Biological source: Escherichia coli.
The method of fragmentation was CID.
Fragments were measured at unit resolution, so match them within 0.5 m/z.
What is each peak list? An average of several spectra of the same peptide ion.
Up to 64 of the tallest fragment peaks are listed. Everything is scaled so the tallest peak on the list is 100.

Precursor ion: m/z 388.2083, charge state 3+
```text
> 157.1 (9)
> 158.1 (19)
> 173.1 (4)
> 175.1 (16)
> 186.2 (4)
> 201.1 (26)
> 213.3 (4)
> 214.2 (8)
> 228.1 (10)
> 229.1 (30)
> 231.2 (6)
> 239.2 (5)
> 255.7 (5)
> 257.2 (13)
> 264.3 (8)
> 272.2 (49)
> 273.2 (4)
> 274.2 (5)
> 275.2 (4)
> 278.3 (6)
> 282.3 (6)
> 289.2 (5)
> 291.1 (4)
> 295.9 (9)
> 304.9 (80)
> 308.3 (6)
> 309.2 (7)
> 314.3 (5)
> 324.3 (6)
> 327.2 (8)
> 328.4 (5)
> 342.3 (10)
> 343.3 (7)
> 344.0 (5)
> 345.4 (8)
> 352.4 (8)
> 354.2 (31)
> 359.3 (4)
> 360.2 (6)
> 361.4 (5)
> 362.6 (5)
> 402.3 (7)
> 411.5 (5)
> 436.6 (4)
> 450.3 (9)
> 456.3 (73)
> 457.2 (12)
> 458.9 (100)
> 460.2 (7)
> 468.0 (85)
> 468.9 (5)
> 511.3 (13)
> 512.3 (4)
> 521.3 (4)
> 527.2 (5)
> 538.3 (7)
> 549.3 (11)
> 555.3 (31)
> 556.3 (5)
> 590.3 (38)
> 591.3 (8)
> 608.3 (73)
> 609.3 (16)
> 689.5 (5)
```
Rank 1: DLLNVPSNYK - 0.99
Modified residues: none; Calculated monoisotopic mass: 1161.6030 Da; Bond coverage: 5 of 9
Assigned peaks:
201.1: a2
229.1: b2
295.9: y5-H2O++
304.9: y5++
314.3: a3
342.3: b3
354.2: y6++
456.3: b4
457.2: b4 iso1
468.0: y8++
511.3: y4
512.3: y4 iso1
555.3: b5
556.3: b5 iso1
608.3: y5
609.3: y5 iso1